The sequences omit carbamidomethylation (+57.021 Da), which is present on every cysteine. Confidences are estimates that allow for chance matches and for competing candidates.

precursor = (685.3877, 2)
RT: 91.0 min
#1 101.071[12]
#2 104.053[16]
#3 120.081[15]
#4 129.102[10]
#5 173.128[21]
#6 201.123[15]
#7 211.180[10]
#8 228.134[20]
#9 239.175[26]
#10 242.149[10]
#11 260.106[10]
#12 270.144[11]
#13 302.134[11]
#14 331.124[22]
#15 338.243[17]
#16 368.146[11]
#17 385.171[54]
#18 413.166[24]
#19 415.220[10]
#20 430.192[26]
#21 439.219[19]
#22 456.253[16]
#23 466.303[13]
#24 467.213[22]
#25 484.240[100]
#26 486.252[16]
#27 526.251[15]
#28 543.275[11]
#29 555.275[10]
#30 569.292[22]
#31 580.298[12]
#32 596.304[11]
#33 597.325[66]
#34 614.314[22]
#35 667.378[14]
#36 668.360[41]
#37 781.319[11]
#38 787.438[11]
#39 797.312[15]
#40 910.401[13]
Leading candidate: TPMTLIINPLEK
How sure: 55%
Interpreted peaks: {"104.053": "imm(M)", "129.102": "y1-H2O"}

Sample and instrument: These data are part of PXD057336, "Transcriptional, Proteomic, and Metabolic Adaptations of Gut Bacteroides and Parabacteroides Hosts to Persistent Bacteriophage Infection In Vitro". Peptides were generated by digestion with trypsin. MS/MS on Orbitrap Exploris 480, fragmentation by HCD.